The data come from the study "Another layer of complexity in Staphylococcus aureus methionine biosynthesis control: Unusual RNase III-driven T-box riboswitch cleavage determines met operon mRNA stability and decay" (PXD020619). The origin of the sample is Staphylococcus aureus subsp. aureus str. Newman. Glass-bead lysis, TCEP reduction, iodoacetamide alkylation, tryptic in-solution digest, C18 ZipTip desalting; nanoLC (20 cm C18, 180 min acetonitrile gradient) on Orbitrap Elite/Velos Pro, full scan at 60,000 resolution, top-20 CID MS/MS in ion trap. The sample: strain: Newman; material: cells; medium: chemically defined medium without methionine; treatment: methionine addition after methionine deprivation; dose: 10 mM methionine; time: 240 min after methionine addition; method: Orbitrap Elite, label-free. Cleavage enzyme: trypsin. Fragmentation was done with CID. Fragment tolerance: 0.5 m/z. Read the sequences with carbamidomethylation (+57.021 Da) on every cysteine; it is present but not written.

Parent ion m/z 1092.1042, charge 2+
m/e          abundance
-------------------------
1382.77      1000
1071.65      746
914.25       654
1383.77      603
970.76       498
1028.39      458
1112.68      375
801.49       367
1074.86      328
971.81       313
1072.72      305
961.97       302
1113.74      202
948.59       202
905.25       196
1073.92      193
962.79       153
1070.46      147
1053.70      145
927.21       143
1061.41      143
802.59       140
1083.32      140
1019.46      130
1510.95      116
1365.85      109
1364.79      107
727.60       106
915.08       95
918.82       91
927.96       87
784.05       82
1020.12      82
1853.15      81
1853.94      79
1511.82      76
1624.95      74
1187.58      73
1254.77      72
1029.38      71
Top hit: IKDTTNKPVDTSRPTVVSPK - 0.99
PTMs: none; Theoretical neutral mass: 2182.1957 Da; Precursor mass error: -0.9 ppm; Intensity explained: 67%; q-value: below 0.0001; Protein: Pyruvate oxidase (poxB, A0A0H3KIX5); Protein's organism: Staphylococcus aureus; Observed mass: 2182.194 Da; Order not fixed by the main ion series: I1-D3, P8-D10, T11-R13, P14-V17, S18-K20
Ion assignments: 727.60 (y7); 801.49 (b7); 802.59 (b7 M+1); 905.25 (y17-H2O²⁺); 914.25 (y17²⁺); 927.21 (b17²⁺); 970.76 (y9 or b18²⁺); 1053.70 (y10-H2O); 1071.65 (y10); 1072.72 (y10 M+1); 1083.32 (precursor-H2O²⁺); 1112.68 (b10); 1113.74 (b10 M+1); 1364.79 (y13-H2O); 1365.85 (y13-NH3); 1382.77 (y13); 1383.77 (y13 M+1); 1510.95 (y14); 1511.82 (y14 M+1); 1624.95 (y15); 1853.15 (b17)